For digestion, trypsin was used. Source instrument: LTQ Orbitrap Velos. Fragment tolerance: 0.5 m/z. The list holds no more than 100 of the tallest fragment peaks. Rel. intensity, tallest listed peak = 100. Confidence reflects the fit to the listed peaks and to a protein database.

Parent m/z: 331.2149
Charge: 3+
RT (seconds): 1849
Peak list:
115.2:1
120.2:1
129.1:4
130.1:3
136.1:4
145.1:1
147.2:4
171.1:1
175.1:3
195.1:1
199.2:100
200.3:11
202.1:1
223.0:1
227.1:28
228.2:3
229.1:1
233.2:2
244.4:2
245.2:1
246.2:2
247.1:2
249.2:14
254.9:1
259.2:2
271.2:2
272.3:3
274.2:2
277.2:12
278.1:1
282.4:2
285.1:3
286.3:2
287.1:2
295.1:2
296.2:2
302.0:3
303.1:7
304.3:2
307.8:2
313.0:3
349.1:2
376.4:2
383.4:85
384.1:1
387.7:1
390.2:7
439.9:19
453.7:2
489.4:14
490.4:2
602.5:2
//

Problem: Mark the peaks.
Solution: 147.2 is y1; 246.2 is y2; 439.9 is y7^2; 227.1 is b2; 129.1 is y1-H2O; 199.2 is a2; 383.4 is b3 or y6^2; 136.1 is imm Y

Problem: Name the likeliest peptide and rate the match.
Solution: LLRYLSVK - probable, 90%

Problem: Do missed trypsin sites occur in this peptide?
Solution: missed=1; after R3.